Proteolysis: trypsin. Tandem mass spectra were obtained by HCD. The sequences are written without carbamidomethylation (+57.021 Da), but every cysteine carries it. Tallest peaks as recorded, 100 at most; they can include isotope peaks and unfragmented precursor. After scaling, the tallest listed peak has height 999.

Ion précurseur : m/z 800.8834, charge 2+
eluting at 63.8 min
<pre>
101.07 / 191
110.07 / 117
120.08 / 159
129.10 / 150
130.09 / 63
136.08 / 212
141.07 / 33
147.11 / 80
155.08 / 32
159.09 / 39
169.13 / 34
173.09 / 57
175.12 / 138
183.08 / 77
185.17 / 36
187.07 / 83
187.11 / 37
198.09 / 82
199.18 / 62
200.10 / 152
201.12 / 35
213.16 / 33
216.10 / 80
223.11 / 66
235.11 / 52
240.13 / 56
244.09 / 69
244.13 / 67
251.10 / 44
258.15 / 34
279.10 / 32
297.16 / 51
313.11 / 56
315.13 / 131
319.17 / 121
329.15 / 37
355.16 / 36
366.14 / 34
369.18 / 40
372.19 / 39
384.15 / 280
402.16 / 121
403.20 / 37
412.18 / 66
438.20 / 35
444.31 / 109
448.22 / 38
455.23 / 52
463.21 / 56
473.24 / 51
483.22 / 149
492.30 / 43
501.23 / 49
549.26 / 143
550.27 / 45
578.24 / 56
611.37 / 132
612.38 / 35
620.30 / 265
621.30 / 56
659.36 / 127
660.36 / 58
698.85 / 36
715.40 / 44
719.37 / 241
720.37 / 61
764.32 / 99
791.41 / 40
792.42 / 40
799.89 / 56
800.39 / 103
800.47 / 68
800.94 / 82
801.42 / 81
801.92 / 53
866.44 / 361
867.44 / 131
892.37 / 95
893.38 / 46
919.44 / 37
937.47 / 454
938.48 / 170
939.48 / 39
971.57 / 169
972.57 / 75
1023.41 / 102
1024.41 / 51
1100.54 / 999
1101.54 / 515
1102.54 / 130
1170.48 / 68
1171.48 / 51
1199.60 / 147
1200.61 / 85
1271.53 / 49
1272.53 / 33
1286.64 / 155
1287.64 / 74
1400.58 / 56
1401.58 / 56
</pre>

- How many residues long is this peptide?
  15 residues in total.

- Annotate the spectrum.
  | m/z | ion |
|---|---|
| 175.12 | y_1 |
| 319.17 | y_3 |
| 448.22 | y_4 |
| 549.26 | y_5 |
| 620.30 | y_6 |
| 719.37 | y_7 |
| 866.44 | y_8 |
| 937.47 | y_9 |
| 1100.54 | y_10 |
| 1199.60 | y_11 |
| 1286.64 | y_12 |
| 187.07 | b_2 |
| 315.13 | b_3 |
| 402.16 | b_4 |
| 501.23 | b_5 |
| 698.85 | y_13-H2O^2+ |
| 384.15 | b_4-H2O |
| 483.22 | b_5-H2O |
| 473.24 | a_5 |
| 155.08 | internal-AT-H2O |
| 173.09 | internal-AT |
| 187.11 | internal-SV |
| 198.09 | internal-QS-H2O |
| 216.10 | internal-QS |
| 235.11 | internal-YA |
| 244.09 | internal-DQ |
| 101.07 | immonium Q |
| 120.08 | immonium F |
| 136.08 | immonium Y |
| 550.27 | y_5 13C |
| 621.30 | y_6 13C |
| 720.37 | y_7 13C |
| 867.44 | y_8 13C |
| 938.48 | y_9 13C |
| 939.48 | y_9 13C2 |
| 1101.54 | y_10 13C |
| 1102.54 | y_10 13C2 |
| 1200.61 | y_11 13C |
| 1287.64 | y_12 13C |

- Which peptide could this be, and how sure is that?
  ADQSVYAFVATEGSR
Assignment confidence: 0.99

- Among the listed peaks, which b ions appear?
  b2, b3, b4 and b5.

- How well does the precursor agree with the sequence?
  Theoretical m/z 800.8837; mass error -0.4 ppm.